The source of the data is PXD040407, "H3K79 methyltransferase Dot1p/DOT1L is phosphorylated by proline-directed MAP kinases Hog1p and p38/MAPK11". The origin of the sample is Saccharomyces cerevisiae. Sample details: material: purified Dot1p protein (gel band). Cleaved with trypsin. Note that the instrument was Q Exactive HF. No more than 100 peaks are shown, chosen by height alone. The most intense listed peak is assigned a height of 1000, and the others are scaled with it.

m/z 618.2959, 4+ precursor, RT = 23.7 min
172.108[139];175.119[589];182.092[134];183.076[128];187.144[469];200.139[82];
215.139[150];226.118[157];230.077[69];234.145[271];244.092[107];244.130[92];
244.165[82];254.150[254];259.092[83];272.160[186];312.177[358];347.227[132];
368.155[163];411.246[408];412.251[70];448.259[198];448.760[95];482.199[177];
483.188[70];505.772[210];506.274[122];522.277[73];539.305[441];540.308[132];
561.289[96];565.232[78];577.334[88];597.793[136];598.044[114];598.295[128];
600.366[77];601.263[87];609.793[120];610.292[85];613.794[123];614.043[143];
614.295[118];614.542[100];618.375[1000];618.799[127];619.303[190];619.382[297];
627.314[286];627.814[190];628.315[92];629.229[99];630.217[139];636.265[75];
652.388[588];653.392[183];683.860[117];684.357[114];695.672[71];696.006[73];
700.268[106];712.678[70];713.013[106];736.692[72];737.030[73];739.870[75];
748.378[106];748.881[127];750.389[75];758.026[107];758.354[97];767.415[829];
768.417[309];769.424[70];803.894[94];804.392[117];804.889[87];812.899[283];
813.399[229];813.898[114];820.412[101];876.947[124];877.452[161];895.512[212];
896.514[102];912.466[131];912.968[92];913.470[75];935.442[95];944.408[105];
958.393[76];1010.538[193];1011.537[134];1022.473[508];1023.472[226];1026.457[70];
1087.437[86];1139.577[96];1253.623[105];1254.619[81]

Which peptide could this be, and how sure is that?
QAADNM[+15.9949]AKEEINEDKDLQVHR
Estimated confidence: 99%

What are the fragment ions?
y1 +R 175.119 | y2 +H 312.177 | y3 +V 411.246 | y4 +Q 539.305 | y5 +L 652.388 | y6 +D 767.415 | y7 +K 895.512 | y7++ 448.259 | y8 +D 1010.538 | y8++ 505.772 | y9 +E 1139.577 | y10 +N 1253.623 | y10++ 627.314 | y11++ +I 683.860 | y12++ +E 748.378 | y13++ +E 812.899 | y14++ +K 876.947 | y15++ +A 912.466 | y17+++ +NM[+15.9949] 695.672 | y4-NH3 522.277 | y6-NH3 750.389 | y9-H2O++ 561.289 | y12-NH3++ 739.870 | y13-H2O++ 803.894 | y13-NH3++ 804.392 | b2-H2O 182.092 | b2-NH3 183.076 | b4-H2O 368.155 | b5-H2O 482.199 | b5-NH3 483.188 | b6-H2O 629.229 | b6-NH3 630.217 | b7-H2O 700.268 | b9-NH3 958.393 | b10-NH3 1087.437 | a2 172.108 | parent-H2O++++ 613.794 | parent-NH3++++ 614.043 | internal AK 200.139 | internal DN 230.077 | internal NE 244.092 | internal DK 244.130 | internal EE 259.092 | y3 isotope 412.251 | y7++ isotope 448.760 | y8++ isotope 506.274 | y4 isotope 540.308 | parent-NH3++++ isotope 614.295 | parent-NH3++++ 2nd isotope 614.542 | y10++ isotope 627.814 | y10++ 2nd isotope 628.315 | y5 isotope 653.392 | y11++ isotope 684.357 | y17+++ isotope 696.006 | y12++ isotope 748.881 | y6 isotope 768.417 | y6 2nd isotope 769.424 | y13-NH3++ isotope 804.889 | y13++ isotope 813.399 | y13++ 2nd isotope 813.898 | y14++ isotope 877.452 | y7 isotope 896.514 | y15++ isotope 912.968 | y15++ 2nd isotope 913.470 | y8 isotope 1011.537 | y10 isotope 1254.619

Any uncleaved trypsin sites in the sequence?
2 in total, after K8 and K15.

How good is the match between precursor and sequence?
From the calculated m/z, 618.2961, an error of -0.4 ppm follows.

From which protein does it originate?
SAGA complex subunit NGG1 (NGG1, P32494), residues 157 to 177.

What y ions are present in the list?
y1, y2, y3, y4, y5, y6, y7, y8, y9, y10, y11, y12, y13, y14, y15 and y17.